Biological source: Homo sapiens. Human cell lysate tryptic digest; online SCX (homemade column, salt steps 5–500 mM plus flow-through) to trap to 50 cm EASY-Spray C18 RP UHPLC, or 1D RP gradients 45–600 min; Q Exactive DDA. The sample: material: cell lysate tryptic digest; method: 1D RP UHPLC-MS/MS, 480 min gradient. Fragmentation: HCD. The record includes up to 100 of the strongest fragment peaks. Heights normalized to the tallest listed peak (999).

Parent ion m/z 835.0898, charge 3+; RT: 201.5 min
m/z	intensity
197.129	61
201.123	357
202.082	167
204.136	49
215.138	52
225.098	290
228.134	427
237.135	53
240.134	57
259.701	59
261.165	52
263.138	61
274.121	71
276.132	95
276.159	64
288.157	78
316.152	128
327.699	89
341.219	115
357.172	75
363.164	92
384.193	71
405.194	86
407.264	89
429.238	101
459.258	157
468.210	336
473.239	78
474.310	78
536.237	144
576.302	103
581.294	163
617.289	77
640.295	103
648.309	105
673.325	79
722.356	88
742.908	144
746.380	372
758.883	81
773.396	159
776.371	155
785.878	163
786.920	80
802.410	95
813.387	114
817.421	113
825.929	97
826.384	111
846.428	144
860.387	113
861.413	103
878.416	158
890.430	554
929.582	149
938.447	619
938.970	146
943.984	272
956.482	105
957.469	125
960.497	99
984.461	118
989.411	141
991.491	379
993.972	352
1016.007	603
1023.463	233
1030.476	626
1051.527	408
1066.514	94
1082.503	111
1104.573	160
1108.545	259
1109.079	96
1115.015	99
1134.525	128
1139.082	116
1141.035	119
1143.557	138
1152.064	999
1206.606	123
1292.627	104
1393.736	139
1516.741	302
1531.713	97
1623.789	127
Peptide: SISNAGSGLLSHSSTLTGSPIMEEK, probability 99%
Modifications: none; Elemental formula: C104H175N29O40S; Calculated mass: 2502.2272 Da; Mass error: +8.1 ppm; Matched intensity: 39%; Bond coverage: 14 of 24; Residues whose order the peaks leave open: S1-I2, G6-S7, G8-S11, H12-S13, S14-T15, G18-S19, P20-I21, E24-K25
Fragment annotation:
mz,ion
201.12,b2
202.08,GSG internal
276.16,y2
288.16,b3
384.19,b4-H2O
405.19,y3
473.24,b5
536.24,y4
617.29,b7
746.38,y6
758.88,y14 2+
890.43,y8
943.98,y18 2+
991.49,y9
1016.01,y20 2+
1051.53,y21 2+
1104.57,y10
1108.55,y22 2+
1143.56,y23-NH3 2+
1152.06,y23 2+
1292.63,y12
1516.74,y14